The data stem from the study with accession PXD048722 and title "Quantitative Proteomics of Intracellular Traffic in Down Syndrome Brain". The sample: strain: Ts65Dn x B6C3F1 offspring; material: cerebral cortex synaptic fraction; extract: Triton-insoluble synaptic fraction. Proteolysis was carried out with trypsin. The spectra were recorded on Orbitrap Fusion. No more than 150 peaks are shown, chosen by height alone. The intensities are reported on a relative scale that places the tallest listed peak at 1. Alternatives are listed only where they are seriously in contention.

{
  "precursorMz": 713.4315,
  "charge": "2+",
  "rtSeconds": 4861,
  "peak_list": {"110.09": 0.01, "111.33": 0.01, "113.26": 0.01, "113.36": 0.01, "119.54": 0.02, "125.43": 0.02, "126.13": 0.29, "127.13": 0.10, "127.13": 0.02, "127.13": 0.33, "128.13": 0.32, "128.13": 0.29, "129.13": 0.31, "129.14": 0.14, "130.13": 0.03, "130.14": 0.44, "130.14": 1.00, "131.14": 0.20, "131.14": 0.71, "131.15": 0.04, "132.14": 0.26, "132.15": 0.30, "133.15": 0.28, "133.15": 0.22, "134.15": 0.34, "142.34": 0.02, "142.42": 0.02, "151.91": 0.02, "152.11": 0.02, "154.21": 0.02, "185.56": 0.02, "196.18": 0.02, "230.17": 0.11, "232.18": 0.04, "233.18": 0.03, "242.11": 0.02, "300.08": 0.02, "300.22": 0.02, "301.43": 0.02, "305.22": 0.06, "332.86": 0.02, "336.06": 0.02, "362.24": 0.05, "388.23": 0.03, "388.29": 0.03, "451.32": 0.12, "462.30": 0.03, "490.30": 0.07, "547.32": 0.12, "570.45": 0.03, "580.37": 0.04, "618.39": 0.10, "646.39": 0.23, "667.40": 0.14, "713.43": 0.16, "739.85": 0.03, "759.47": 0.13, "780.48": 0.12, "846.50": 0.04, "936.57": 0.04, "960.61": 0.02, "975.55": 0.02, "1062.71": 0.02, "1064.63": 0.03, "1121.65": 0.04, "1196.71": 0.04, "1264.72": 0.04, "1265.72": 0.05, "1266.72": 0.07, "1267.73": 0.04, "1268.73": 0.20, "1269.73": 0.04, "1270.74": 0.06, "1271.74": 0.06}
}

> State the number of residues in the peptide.
The peptide has 8 residues.

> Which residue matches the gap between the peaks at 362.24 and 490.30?
The gap is 128.06, which matches glutamine (Q), residue mass 128.06.

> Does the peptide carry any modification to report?
Yes, the peptide bears a TMTpro tag on the N-terminus and a TMTpro tag on K8.

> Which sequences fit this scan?
[TMTpro]-GQGVLSEK[TMTpro] (prob. 99%)

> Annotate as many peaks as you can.
451.32: y1, 580.37: y2, 667.40: y3, 780.48: y4, 936.57: y6, 1064.63: y7, 362.24: b1, 490.30: b2, 547.32: b3, 646.39: b4, 759.47: b5, 846.50: b6, 975.55: b7, 462.30: a2, 618.39: a4, 713.43: parent++, 305.22: intact tag, 126.13: tag reporter, 127.13: tag reporter, 127.13: tag reporter, 127.13: tag reporter, 128.13: tag reporter, 128.13: tag reporter, 129.13: tag reporter, 129.14: tag reporter, 130.13: tag reporter, 130.14: tag reporter, 130.14: tag reporter, 131.14: tag reporter, 131.14: tag reporter, 131.15: tag reporter, 132.14: tag reporter, 132.15: tag reporter, 133.15: tag reporter, 133.15: tag reporter, 134.15: tag reporter

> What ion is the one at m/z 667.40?
The annotation at m/z 667.40 is y3, which stands for the last 3 residues (SEK), charge 1+.